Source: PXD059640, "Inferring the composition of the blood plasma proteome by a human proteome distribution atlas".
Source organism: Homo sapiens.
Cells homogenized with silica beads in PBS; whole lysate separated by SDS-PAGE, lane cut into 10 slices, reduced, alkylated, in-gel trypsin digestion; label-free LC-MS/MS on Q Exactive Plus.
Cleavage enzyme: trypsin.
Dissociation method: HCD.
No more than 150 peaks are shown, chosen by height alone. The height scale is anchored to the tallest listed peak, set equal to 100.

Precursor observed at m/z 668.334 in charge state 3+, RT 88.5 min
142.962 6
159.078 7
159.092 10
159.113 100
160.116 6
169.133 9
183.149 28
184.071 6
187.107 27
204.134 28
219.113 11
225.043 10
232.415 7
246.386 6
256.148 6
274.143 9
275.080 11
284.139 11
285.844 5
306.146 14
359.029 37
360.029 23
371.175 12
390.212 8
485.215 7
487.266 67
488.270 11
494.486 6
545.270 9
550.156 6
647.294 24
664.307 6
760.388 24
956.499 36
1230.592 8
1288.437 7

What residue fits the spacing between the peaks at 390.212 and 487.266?
Peak-to-peak difference 97.054; matches proline (P), residue mass 97.053.

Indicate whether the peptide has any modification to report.
Yes, namely carbamidomethylation on C9 and carbamidomethylation on C14.

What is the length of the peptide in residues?
18 residues.

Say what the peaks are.
ion	m/z
y2+ +GK	204.134
y3+ +W	390.212
y4+ +P	487.266
y5+ +C[Carbamidomethyl]	647.294
y6+ +L	760.388
y8+ +PV	956.499
y10+ +C[Carbamidomethyl]N	1230.592
b2+ +SV	187.107
b3+ +S	274.143
b6-H2O+	545.270
a2+	159.113
SA internal	159.078
AF internal	219.113
C[Carbamidomethyl]N internal	275.080
PW internal	284.139
SAF internal	306.146
PIC[Carbamidomethyl] internal	371.175
PIC[Carbamidomethyl]N internal	485.215
imm. W	159.092
a2+ isotope	160.116
y4+ isotope	488.270

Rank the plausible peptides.
#1 SVSAFAPIC[Carbamidomethyl]NPVLC[Carbamidomethyl]PWGK | 0.99

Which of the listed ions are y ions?
y2, y3, y4, y5, y6, y8 and y10.